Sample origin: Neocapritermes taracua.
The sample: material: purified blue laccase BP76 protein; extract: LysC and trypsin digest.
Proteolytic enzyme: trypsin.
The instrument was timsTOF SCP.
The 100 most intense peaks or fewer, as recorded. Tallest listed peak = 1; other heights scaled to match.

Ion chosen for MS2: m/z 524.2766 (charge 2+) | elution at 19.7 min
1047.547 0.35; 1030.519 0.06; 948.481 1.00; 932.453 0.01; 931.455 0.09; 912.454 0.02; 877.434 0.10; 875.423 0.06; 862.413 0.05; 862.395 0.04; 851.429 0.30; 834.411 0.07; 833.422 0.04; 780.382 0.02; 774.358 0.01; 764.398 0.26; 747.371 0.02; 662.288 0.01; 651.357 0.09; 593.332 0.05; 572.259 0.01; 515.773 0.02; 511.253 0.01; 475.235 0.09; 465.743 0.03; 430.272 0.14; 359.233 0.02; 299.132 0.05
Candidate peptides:
- VPSNGYAAIR: confident, 99%
Elemental formula: C46H74N14O14 | Precursor mass error: -11.7 ppm | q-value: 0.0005 | Precursor neutral mass: 1046.539 Da | Specificity: one end was not made by the enzyme | Order not shown by the fragments: N4-G5, A8-R10
Marked peaks:
948.481  y9
1047.547  prec
851.429  y8
764.398  y7
430.272  y4
931.455  y9-NH3
834.411  y8-NH3
593.332  y5
299.132  int. PSN
833.422  y8-H2O
465.743  y9-H2O++
747.371  y7-NH3
359.233  y3
932.453  y9-NH3 isotope